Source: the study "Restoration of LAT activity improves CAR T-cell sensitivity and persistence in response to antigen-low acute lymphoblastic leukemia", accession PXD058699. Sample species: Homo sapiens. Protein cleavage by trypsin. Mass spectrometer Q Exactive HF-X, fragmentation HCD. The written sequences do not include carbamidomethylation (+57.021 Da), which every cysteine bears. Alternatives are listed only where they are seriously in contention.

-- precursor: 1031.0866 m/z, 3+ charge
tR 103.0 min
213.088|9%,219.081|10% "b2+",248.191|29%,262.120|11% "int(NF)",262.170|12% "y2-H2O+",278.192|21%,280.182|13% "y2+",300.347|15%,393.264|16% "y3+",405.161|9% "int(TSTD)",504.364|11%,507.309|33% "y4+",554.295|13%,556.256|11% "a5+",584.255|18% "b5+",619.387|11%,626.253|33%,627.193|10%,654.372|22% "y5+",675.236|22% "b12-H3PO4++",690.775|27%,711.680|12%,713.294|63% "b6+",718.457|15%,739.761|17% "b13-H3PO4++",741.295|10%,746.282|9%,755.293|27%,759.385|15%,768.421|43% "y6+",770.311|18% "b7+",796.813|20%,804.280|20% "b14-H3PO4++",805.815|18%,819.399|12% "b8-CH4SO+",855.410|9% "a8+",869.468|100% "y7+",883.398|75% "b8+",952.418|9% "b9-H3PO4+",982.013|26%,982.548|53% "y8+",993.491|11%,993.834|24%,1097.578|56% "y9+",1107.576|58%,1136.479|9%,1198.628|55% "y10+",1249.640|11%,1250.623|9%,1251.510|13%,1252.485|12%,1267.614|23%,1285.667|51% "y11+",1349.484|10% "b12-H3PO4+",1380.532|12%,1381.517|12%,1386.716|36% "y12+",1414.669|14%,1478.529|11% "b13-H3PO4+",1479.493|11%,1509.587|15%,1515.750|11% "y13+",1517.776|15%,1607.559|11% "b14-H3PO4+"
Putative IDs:
1. M(ox)ADHLEGLS(ph)S(ph)DDEETSTDITNFNLEK(+4), 0.99
Modified residues: oxidation on M1, phosphorylation on S9, phosphorylation on S10 and a SILAC label on K26 | Elemental formula: C120H185[2H]4N31O58P2S | Precursor mass error: +4.5 ppm | Explained intensity: 59% | Cleavages seen: 17 of 25 | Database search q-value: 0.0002 | Source protein: PAX3- and PAX7-binding protein 1 (PAXBP1, Q9Y5B6) | Protein positions: 549-574 | Protein's organism: Homo sapiens | Observed mass: 3090.238 Da